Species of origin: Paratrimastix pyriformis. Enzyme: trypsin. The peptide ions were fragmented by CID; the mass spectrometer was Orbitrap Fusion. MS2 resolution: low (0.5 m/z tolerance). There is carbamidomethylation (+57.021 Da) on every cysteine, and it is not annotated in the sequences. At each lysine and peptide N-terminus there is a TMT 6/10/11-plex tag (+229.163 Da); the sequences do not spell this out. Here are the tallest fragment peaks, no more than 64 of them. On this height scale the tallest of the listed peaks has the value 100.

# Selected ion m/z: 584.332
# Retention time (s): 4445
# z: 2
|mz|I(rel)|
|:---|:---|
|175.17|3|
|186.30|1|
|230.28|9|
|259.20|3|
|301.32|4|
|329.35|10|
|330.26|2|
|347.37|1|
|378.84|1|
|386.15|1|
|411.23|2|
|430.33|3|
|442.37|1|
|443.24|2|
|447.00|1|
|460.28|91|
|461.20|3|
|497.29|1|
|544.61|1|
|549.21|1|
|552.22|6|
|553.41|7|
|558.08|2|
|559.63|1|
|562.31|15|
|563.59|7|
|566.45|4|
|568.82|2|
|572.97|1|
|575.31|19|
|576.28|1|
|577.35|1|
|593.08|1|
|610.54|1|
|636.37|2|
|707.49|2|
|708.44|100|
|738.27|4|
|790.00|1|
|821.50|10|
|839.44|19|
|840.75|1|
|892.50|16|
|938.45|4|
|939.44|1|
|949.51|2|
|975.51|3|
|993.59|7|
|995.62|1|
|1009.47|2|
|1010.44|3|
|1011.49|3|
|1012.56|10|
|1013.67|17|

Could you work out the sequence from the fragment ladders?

Given a precursor m/z of 584.332 and a charge of 2+, the neutral mass equals 1166.649 Da.

Stepping through the y ions from the C-terminus, beginning from water plus a proton (19.018):
y1 175.17: +156.15 = R
y 460.28: +285.11 = maybe E + R, or V + W; order not shown
y 738.27: +277.99 = maybe D + Y, or F + M, or M + M(+15.99); order not shown
y 839.44: +101.17 = T
From the final y ion to the whole peptide (MH+): 328.22 = V with the terminal +229.16

b series | from N-terminus | start H+ (1.007):
b1 329.35: +328.34 = V with the terminal +229.16
b2 430.33: +100.98 = T
b4 708.44: +278.11 = maybe D + Y, or F + M, or M + M(+15.99); order not shown
b5 821.50: +113.06 = L/I
b6 892.50: +71.00 = A
b7 993.59: +101.09 = T
Step from the last b ion to MH+ less water: 156.06 = R

These steps get as far as VT<278.11>LATR, leaving the gaps open. L is written for L/I.

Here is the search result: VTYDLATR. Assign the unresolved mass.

Gap 278.11 -> YD (278.090)
Calculated mass 1166.650 Da; observed 1166.649 Da.

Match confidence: 99%
Explained peaks:
- b4, 708.44
- y4, 460.28
- y7, 839.44
- b6, 892.50
- b5, 821.50
- b1, 329.35
- b7, 993.59
- a1, 301.32
- y6, 738.27
- y2-NH3, 259.20
- y4 M+1, 461.20
- y1, 175.17
- b2, 430.33
- b7-H2O, 975.51